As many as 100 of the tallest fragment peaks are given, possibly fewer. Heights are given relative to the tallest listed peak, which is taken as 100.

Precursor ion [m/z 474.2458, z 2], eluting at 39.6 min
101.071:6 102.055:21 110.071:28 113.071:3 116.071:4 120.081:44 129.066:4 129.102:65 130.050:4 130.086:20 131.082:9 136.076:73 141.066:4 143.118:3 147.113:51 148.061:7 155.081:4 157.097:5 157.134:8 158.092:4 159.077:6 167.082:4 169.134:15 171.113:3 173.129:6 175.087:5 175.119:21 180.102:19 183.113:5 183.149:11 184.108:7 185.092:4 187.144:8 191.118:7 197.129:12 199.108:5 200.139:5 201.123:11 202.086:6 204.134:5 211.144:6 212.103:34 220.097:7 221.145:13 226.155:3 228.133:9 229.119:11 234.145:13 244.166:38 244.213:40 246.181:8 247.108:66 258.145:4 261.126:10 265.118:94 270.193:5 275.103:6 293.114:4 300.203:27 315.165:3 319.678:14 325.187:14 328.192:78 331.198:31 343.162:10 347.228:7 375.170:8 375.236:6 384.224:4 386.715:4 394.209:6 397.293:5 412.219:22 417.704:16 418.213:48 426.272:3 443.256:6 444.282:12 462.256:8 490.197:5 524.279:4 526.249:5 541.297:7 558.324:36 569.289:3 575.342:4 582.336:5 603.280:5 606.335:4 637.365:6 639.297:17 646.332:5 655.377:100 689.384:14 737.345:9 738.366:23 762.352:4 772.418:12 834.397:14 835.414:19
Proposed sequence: EYPNLSPK (99%)
Molecular formula: C43H66N10O14
Calculated mass: 946.4760 Da
Mass error: +1.1 ppm
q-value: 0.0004
Protein match: Aspartate--ammonia ligase, putative (EHI_148470, C4LT17)
Position in protein: 186-193
Residues whose order the peaks leave open: E1-Y2
Marked peaks:
655.377: y6
265.118: a2
328.192: y6 2+
136.076: imm(Y)
129.102: y1-H2O
147.113: y1
244.166: y2
558.324: y5
331.198: y3
412.219: internal PNLS
102.055: a1
130.086: y1-NH3
325.187: internal PNL
319.678: y6-NH3 2+
444.282: y4
541.297: y5-NH3
275.103: b2-H2O
637.365: y6-H2O
293.114: b2
426.272: y4-H2O
226.155: y2-H2O
315.165: internal NLS

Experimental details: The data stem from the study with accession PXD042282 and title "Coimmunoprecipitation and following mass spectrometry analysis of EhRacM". The sample analysed here came from Entamoeba histolytica HM-1:IMSS. Sample conditions: strain: HM-1:IMSS; material: trophozoites; genotype: HA-EhRacM overexpression; treatment: DSP crosslinking; medium: BIS medium; extract: anti-HA co-immunoprecipitation eluate. Protease for the digest: trypsin. Acquired on Orbitrap Fusion Lumos.